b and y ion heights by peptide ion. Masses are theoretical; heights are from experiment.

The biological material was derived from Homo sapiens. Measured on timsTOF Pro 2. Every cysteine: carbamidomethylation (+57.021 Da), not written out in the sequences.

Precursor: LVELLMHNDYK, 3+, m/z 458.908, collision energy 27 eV
310.176; 24 "y2",
338.656; 59 "y5++",
342.202; 33 "b3",
404.176; 38 "y6++",
425.203; 43 "y3",
455.286; 9 "b4",
460.718; 41 "y7++",
517.260; 63 "y8++",
539.246; 50 "y4",
581.782; 34 "y9++",
631.316; 48 "y10++",
676.305; 100 "y5",
807.345; 20 "y6",
920.429; 96 "y7",
1033.514; 20 "y8"

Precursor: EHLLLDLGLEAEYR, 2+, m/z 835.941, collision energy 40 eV
267.109; 73 "b2",
338.182; 71 "y2",
380.193; 100 "b3",
467.225; 22 "y3",
493.277; 52 "b4",
538.262; 54 "y4",
606.361; 78 "b5",
667.305; 37 "y5",
721.388; 63 "b6",
780.389; 25 "y6",
834.472; 21 "b7",
837.410; 50 "y7",
891.493; 11 "b8",
950.494; 43 "y8",
1004.578; 43 "b9",
1065.521; 69 "y9",
1133.620; 40 "b10",
1178.605; 24 "y10",
1204.657; 21 "b11",
1291.689; 22 "y11"

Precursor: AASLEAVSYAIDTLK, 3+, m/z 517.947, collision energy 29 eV
260.197; 32 "y2",
361.245; 62 "y3",
472.240; 13 "b5",
476.271; 47 "y4",
543.277; 51 "b6",
589.356; 100 "y5",
642.346; 13 "b7",
660.393; 75 "y6",
823.456; 55 "y7",
910.488; 29 "y8",
1009.556; 46 "y9"

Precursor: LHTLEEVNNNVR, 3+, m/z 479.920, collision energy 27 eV
251.150; 44 "b2",
274.187; 16 "y2",
352.198; 39 "b3",
362.187; 47 "b6++",
388.230; 19 "y3",
465.282; 16 "b4",
502.273; 51 "y4",
525.764; 35 "b9++",
582.786; 17 "b10++",
594.325; 57 "b5",
616.316; 100 "y5",
715.385; 27 "y6",
723.367; 46 "b6",
822.436; 15 "b7",
844.427; 16 "y7"

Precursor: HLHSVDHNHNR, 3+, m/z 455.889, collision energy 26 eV
251.150; 100 "b2",
270.635; 69 "y4++",
289.162; 53 "y2",
388.209; 58 "b3",
426.221; 40 "y3",
475.241; 57 "b4",
489.729; 59 "y8++",
540.264; 35 "y4",
558.258; 99 "y9++",
596.274; 35 "b10++",
614.800; 45 "y10++",
677.323; 19 "y5",
689.337; 49 "b6",
792.350; 58 "y6",
891.418; 27 "y7",
978.450; 56 "y8"

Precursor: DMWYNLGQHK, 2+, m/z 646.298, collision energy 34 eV
247.075; 42 "b2",
284.172; 66 "y2",
433.154; 47 "b3",
469.252; 16 "y4",
582.336; 66 "y5",
596.217; 53 "b4",
696.379; 75 "y6",
859.442; 100 "y7"

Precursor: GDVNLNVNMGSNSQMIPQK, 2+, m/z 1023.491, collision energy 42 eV
372.224; 91 "y3",
485.308; 51 "y4",
499.251; 21 "b5",
613.294; 51 "b6",
744.407; 72 "y6",
826.405; 19 "b8",
957.446; 91 "b9",
1014.467; 100 "b10",
1674.757; 43 "b16"

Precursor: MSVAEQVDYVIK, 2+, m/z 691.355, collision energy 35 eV
260.197; 16 "y2",
318.148; 18 "b3",
359.265; 24 "y3",
389.185; 100 "b4",
518.228; 16 "b5",
522.329; 24 "y4",
637.356; 25 "y5",
646.286; 33 "b6",
736.424; 15 "y6",
745.355; 30 "b7",
864.483; 16 "y7",
993.525; 22 "y8",
1023.445; 16 "b9",
1064.562; 29 "y9",
1122.514; 31 "b10",
1163.631; 20 "y10",
1250.663; 16 "y11"

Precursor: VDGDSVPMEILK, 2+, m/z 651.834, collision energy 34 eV
474.183; 68 "b5",
502.324; 81 "y4",
633.364; 100 "y5",
730.417; 19 "y6",
829.485; 42 "y7",
916.517; 89 "y8"

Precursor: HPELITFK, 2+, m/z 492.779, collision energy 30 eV
235.119; 60 "b2",
294.181; 41 "y2",
364.162; 50 "b3",
395.229; 34 "y3",
477.246; 100 "b4",
508.313; 55 "y4",
590.330; 54 "b5",
621.397; 58 "y5",
691.377; 56 "b6",
750.440; 14 "y6",
847.492; 71 "y7"

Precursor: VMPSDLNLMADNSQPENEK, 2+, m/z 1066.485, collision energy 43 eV
328.169; 14 "b3",
390.198; 27 "y3",
415.201; 48 "b4",
530.228; 16 "b5",
616.294; 100 "y5",
643.312; 34 "b6",
744.352; 13 "y6",
757.355; 60 "b7",
870.439; 75 "b8",
1001.479; 30 "b9",
1060.454; 34 "y9",
1072.517; 17 "b10",
1131.491; 56 "y10",
1262.532; 32 "y11",
1516.677; 13 "b14"

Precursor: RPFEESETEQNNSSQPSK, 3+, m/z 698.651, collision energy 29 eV
331.198; 28 "y3",
431.207; 57 "y8++",
459.256; 44 "y4",
495.236; 52 "y9++",
530.272; 47 "b4",
546.288; 68 "y5",
559.757; 100 "y10++",
617.273; 80 "b10++",
633.320; 15 "y6",
659.315; 47 "b5",
747.363; 27 "y7",
861.406; 15 "y8",
875.389; 13 "b7",
1105.480; 28 "b9"

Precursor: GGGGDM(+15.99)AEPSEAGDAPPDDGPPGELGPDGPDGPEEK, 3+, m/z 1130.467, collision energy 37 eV
491.155; 35 "b6",
502.251; 48 "y4",
520.730; 19 "y10++",
549.241; 33 "y11++",
559.272; 7 "y5",
562.193; 28 "b7",
605.783; 22 "y12++",
691.235; 100 "b8",
747.341; 22 "y15++",
771.352; 27 "y7",
795.868; 38 "y16++",
824.378; 18 "y17++",
828.373; 39 "y8",
881.892; 41 "y18++",
939.405; 18 "y19++",
987.932; 37 "y20++",
1004.363; 32 "b11",
1036.458; 93 "y21++",
1040.453; 29 "y10",
1071.977; 28 "y22++",
1075.400; 9 "b12",
1097.475; 7 "y11",
1129.490; 39 "y23++",
1132.421; 33 "b13",
1158.001; 53 "y24++",
1193.520; 15 "y25++",
1210.559; 7 "y12",
1247.448; 31 "b14",
1318.485; 7 "b15",
1350.083; 36 "y28++"